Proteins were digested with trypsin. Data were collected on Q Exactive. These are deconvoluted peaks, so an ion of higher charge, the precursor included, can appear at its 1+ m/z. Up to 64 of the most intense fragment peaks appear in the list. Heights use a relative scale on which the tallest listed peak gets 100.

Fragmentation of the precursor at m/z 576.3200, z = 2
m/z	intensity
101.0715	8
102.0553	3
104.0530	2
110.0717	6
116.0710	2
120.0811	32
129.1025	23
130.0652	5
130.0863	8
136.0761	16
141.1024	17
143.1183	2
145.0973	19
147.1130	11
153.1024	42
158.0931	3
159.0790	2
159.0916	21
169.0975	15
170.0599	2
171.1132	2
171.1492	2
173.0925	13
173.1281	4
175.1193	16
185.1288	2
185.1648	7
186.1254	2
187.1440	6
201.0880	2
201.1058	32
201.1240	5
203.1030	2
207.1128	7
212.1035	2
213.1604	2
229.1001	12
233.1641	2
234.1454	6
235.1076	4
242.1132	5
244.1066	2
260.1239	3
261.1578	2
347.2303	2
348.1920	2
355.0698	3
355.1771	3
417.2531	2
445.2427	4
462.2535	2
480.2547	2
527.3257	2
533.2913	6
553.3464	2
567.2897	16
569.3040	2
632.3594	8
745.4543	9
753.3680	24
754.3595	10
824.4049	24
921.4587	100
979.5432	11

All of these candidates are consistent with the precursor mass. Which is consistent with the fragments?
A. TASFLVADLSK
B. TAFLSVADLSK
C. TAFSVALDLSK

A, sequence TASFLVADLSK. b and y ion matches: 10 for A, 8 for B and 7 for C.

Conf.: firm
Ion assignments:
120.0811  imm. F
129.1025  y1-H2O
130.0863  y1-NH3
145.0973  a2
147.1130  y1
173.0925  b2
234.1454  y2
242.1132  b3-H2O
260.1239  b3
347.2303  y3
348.1920  SFL internal
462.2535  y4
533.2913  y5
632.3594  y6
745.4543  y7
979.5432  y9